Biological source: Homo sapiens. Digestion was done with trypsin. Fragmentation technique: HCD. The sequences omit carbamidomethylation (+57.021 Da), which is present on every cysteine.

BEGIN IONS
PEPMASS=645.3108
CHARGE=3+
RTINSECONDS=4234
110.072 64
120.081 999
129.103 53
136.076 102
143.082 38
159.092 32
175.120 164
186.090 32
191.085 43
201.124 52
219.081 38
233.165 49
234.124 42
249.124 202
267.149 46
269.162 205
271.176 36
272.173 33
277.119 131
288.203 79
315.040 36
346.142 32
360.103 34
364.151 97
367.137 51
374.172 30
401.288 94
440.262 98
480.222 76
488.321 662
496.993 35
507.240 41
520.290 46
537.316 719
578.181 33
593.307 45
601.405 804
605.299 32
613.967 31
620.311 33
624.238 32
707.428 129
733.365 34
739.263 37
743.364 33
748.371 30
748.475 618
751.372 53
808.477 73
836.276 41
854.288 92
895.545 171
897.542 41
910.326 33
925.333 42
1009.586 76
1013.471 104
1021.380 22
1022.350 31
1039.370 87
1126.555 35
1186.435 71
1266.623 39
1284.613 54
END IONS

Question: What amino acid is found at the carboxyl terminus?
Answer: R (arginine).

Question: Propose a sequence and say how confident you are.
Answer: FESMEDDANFFLSLIR, 0.90

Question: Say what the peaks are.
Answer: 175.12 y1 | 288.20 y2 | 401.29 y3 | 488.32 y4 | 601.41 y5 | 748.48 y6 | 895.55 y7 | 1009.59 y8 | 277.12 b2 | 364.15 b3 | 624.24 b5 | 739.26 b6 | 854.29 b7 | 925.33 b8 | 1039.37 b9 | 1186.44 b10 | 271.18 y2-NH3 | 346.14 b3-H2O | 836.28 b7-H2O | 1022.35 b9-NH3 | 249.12 a2 | 186.09 internal AN | 191.09 internal SM-CO | 201.12 internal LS | 219.08 internal SM | 360.10 internal EDD | 120.08 Imm-F

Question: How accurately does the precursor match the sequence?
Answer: That is an error of +9.2 ppm, since the calculated m/z is 645.3049.

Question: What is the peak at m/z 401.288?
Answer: Peak at m/z 401.288, assigned y3: the last 3 residues (LIR), charge 1+.

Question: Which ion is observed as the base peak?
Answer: The peak at m/z 120.081 is assigned to Imm-F, which represents the immonium ion of phenylalanine.

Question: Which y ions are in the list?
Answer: y1, y2, y3, y4, y5, y6, y7 and y8.